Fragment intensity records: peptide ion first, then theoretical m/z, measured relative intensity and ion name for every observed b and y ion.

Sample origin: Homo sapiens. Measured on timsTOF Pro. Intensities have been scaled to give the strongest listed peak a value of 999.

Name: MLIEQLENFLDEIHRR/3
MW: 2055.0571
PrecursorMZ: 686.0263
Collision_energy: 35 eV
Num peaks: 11
245.132 587 b(2)
358.216 856 b(3)
581.363 476 y(4)
615.317 516 b(5)
664.839 896 y(10)²⁺
710.406 698 y(5)
721.381 476 y(11)²⁺
785.410 571 y(12)²⁺
849.932 999 y(13)²⁺
906.474 698 y(14)²⁺
963.016 579 y(15)²⁺

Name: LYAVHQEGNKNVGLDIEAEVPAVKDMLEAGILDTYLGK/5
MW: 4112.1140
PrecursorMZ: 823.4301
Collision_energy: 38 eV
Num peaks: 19
348.192 319 b(3)
461.766 618 y(8)²⁺
581.329 94 y(5)
584.319 237 b(5)
696.356 999 y(6)
712.379 156 b(6)
809.440 219 y(7)
819.915 562 b(15)²⁺
841.420 731 b(7)
876.457 624 b(16)²⁺
940.979 393 b(17)²⁺
967.519 549 y(18)²⁺
976.497 343 b(18)²⁺
979.546 531 y(9)
1012.485 119 b(9)
1041.019 537 b(19)²⁺
1081.574 450 y(20)²⁺
1090.553 412 b(20)²⁺
1353.691 219 b(12)

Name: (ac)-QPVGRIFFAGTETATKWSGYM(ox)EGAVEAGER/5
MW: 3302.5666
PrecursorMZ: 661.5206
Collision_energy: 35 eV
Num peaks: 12
432.220 756 y(4)
459.220 603 y(9)²⁺
494.274 437 b(8)²⁺
561.263 999 y(5)
608.827 742 b(11)²⁺
660.331 562 y(6)
673.349 603 b(12)²⁺
686.296 402 y(13)²⁺
731.368 611 y(7)
788.390 437 y(8)
843.383 715 y(15)²⁺
987.541 493 b(8)

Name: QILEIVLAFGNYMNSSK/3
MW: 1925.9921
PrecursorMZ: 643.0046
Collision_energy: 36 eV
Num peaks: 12
321.177 922 y(3)
355.234 999 b(3)
484.277 384 b(4)
597.361 932 b(5)
696.429 845 b(6)
729.324 577 y(6)
880.550 500 b(8)
900.388 577 y(8)
1027.619 577 b(9)
1047.456 365 y(9)
1118.494 86 y(10)
1231.578 86 y(11)

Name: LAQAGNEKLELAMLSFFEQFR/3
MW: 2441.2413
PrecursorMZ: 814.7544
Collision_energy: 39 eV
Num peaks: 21
322.187 759 y(2)
384.224 554 b(4)
441.246 306 b(5)
450.246 751 y(3)
463.259 642 b(9)²⁺
527.780 809 b(10)²⁺
579.289 525 y(4)
584.322 569 b(11)²⁺
602.795 481 y(9)²⁺
619.841 780 b(12)²⁺
684.331 685 b(7)
726.357 474 y(5)
741.903 605 b(14)²⁺
873.425 539 y(6)
960.457 408 y(7)
1030.020 262 y(17)²⁺
1054.553 561 b(10)
1073.542 197 y(8)
1204.582 999 y(9)
1238.674 204 b(12)
1369.714 357 b(13)

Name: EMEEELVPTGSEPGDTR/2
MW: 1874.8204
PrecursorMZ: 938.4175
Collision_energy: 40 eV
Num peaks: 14
390.133 592 b(3)
448.215 721 y(4)
519.176 435 b(4)
545.268 435 y(5)
648.218 712 b(5)
761.302 980 b(6)
761.342 500 y(7)
818.364 999 y(8)
860.371 980 b(7)
1016.464 934 y(10)
1115.493 481 b(10)
1115.533 601 y(11)
1228.617 120 y(12)
1357.659 185 y(13)

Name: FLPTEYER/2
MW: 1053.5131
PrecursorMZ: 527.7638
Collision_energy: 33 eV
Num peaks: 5
304.162 376 y(2)
467.225 238 y(3)
596.267 319 y(4)
697.315 447 y(5)
794.368 999 y(6)